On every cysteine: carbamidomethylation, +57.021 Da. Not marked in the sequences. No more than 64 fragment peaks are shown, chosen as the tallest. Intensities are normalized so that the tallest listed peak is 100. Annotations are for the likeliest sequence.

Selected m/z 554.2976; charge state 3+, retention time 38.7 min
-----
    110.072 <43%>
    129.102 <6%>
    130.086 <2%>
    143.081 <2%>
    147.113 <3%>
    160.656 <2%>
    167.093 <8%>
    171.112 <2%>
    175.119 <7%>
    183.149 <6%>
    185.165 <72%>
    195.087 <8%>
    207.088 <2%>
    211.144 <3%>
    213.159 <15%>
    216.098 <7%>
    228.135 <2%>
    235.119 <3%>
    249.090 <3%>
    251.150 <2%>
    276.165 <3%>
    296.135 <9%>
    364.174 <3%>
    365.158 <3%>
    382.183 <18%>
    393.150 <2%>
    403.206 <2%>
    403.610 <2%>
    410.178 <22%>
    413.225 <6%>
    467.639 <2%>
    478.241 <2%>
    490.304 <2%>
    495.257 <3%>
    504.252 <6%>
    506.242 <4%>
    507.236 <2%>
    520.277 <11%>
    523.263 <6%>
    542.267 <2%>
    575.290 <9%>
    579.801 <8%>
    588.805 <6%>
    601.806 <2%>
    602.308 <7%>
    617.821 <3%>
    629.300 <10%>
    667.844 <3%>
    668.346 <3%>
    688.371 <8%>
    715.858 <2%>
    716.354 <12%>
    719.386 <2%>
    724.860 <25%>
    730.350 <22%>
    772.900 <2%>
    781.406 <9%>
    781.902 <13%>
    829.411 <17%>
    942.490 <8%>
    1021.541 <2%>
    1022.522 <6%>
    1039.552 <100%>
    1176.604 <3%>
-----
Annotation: 110.072 immonium H, 167.093 internal-GH-CO, 175.119 y1, 183.149 internal-PL-CO, 185.165 a2, 195.087 internal-GH, 211.144 internal-PL, 213.159 b2, 216.098 internal-NT, 228.135 internal-LN, 235.119 internal-HP, 276.165 y2, 296.135 internal-TGH, 410.178 internal-NTGH, 413.225 y3, 520.277 y9++, 542.267 y4, 579.801 y10-H2O++, 588.805 y10++, 629.300 y5, 667.844 y12++, 668.346 y12++ iso1, 715.858 y13-H2O++, 716.354 y13-NH3++, 719.386 b7, 724.860 y13++, 730.350 y6, 772.900 y14-NH3++, 781.406 y14++, 781.902 y14++ iso1, 829.411 y7, 942.490 y8, 1021.541 y9-H2O, 1022.522 y9-NH3, 1039.552 y9, 1176.604 y10
Suggested sequence: VLNTGHPLVTSEHTR - 99%
Mods: none; Calculated mass: 1659.8693 Da; Bond coverage: 13 of 14; Species: Homo sapiens; Observed mass: 1659.871 Da; Residues the ladder does not order: T4-G5

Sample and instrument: The origin of the sample is Homo sapiens. Sample details: material: ejaculated spermatozoa. Proteins were cut into peptides with trypsin. The technique used to fragment the peptides was HCD.